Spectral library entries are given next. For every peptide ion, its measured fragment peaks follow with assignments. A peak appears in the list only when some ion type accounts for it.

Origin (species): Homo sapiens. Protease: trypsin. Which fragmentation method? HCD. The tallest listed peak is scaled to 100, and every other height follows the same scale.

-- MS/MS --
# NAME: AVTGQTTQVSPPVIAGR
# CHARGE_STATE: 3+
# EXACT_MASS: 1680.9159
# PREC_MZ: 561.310
143.118:28 "a2"
157.097:12 "int(SP-CO)"
167.082:4 "int(SP-H2O)"
171.113:20 "b2"
175.119:6 "y1"
185.093:15 "int(SP)"
201.123:5 "int(VT)"
230.114:4 "int(QT)"
272.160:6 "b3"
287.136:12 "int(TGQ)"
306.695:20 "y6(2+)"
355.221:92 "y7(2+)"
416.259:25 "y4"
457.240:5 "b5"
515.333:20 "y5"
558.294:6 "b6"
612.382:85 "y6"
709.435:100 "y7"
769.387:7 "b8-H2O"
787.397:17 "b8"
796.468:51 "y8"
895.533:7 "y9"
1023.590:6 "y10"
Assignment confidence: 99%

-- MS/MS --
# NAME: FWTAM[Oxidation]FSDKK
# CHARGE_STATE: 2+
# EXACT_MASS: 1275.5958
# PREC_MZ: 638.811
120.082:38 "imm(F)"
129.104:28 "y1-H2O"
130.088:10 "y1-NH3"
147.114:20 "y1"
159.093:8 "imm(W)"
257.200:7 "y2-H2O"
275.210:53 "y2"
306.163:60 "a2"
334.158:65 "b2"
390.238:5 "y3"
417.194:4 "b3-H2O"
435.205:11 "b3"
463.231:7 "y8-H2O(2+)"
472.235:5 "y8(2+)"
477.272:7 "y4"
478.234:4 "int(FSDK)"
488.232:6 "b4-H2O"
533.277:2 "y9-CH4SO(2+)"
565.278:8 "y9(2+)"
606.810:25 "prec-CH4SO(2+)"
624.340:15 "y5"
629.804:15 "prec-H2O(2+)"
653.281:4 "b5"
707.379:7 "y6-CH4SO"
771.380:13 "y6"
778.416:13 "y7-CH4SO"
800.346:2 "b6"
842.414:25 "y7"
879.464:46 "y8-CH4SO"
925.446:8 "y8-H2O"
943.463:100 "y8"
984.402:5 "b8-H2O"
1002.411:14 "b8"
1129.539:4 "y9"
Assignment confidence: 99%

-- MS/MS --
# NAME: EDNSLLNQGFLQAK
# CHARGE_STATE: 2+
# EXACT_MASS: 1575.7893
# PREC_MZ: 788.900
120.081:4 "imm(F)"
129.103:6 "y1-H2O"
147.113:12 "y1"
200.140:5 "y2-H2O"
201.124:5 "y2-NH3"
202.082:4 "int(NS)"
218.150:25 "y2"
227.067:7 "b2-H2O"
243.110:4 "int(NQ)"
245.077:18 "b2"
328.199:16 "y3-H2O"
329.183:14 "y3-NH3"
341.109:16 "b3-H2O"
346.208:23 "y3"
359.120:6 "b3"
428.142:42 "b4-H2O"
446.151:16 "b4"
459.293:34 "y4"
531.240:12 "a5"
541.227:18 "b5-H2O"
559.236:7 "b5"
606.363:12 "y5"
663.382:47 "y6"
774.419:13 "y7-NH3"
791.440:21 "y7"
888.454:16 "y8-NH3"
905.485:100 "y8"
1001.540:14 "y9-NH3"
1018.569:100 "y9"
1218.676:14 "y11"
Assignment confidence: 99%

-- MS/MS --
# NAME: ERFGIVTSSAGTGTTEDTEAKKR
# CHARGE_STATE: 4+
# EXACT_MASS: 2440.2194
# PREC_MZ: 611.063
131.081:10 "int(SA-CO)"
143.118:32 "int(GI-CO)"
159.076:11 "int(SA)"
171.077:10 "int(TS-H2O)"
171.113:8 "int(GI)"
175.119:28 "y1"
183.113:8 "int(VT-H2O)"
189.087:10 "int(TS)"
201.124:10 "int(VT)"
303.213:15 "y2"
318.182:7 "int(FGI)"
393.221:10 "b7-H2O(2+)"
402.223:15 "b7(2+)"
502.346:17 "y4"
539.284:8 "y9(2+)"
575.332:19 "a5"
585.317:9 "b5-H2O"
603.326:93 "b5"
618.316:33 "y11(2+)"
668.838:16 "y12(2+)"
674.402:13 "a6"
684.387:12 "b6-H2O"
688.346:29 "y13-H2O(2+)"
697.350:100 "y13(2+)"
702.395:91 "b6"
723.865:11 "y14-H2O(2+)"
732.437:17 "y6"
732.870:42 "y14(2+)"
767.381:15 "y15-H2O(2+)"
776.383:34 "y15(2+)"
785.434:11 "b7-H2O"
803.443:29 "b7"
810.900:7 "y16-H2O(2+)"
811.400:9 "y16-NH3(2+)"
819.900:24 "y16(2+)"
847.467:13 "y7"
861.426:8 "y17-H2O(2+)"
870.420:13 "y17(2+)"
872.466:9 "b8-H2O"
890.476:8 "b8"
959.495:17 "b9-H2O"
976.511:10 "y8"
977.506:11 "b9"
1077.558:7 "y9"
Assignment confidence: 99%